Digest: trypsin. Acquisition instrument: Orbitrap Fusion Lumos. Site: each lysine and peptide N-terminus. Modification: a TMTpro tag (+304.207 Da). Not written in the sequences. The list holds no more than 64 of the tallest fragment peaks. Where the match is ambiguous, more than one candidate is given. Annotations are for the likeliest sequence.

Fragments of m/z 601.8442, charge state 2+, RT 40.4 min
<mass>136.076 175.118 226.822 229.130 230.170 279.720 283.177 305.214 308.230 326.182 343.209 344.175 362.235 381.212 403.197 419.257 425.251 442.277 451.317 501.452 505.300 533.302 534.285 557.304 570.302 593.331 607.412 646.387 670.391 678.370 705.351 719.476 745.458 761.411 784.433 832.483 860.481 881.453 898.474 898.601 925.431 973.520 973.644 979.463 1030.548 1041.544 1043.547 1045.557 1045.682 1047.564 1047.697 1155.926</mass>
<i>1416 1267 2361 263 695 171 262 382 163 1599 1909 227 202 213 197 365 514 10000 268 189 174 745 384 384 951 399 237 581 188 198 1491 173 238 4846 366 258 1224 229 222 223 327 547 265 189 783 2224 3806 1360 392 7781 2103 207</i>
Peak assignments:
y1: 175.118
y3: 343.209
y4: 442.277
y5: 557.304
y6: 670.391
y7: 784.433
b1: 419.257
b2: 533.302
b3: 646.387
b4: 761.411
b5: 860.481
y2-NH3: 229.130
y3-NH3: 326.182
y4-NH3: 425.251
a2: 505.300
a5: 832.483
precursor-NH3^2: 593.331
cleaved tag: 305.214
Call: NNIDVPAR (99%)
PTMs: only the fixed ones | Chemical formula: C45[13C]7H88N14[15N]2O16 | Calculated mass: 1201.6740 Da | Intensity explained: 45% | Neutral mass: 1201.674 Da | Residues the ladder does not order: P6-A7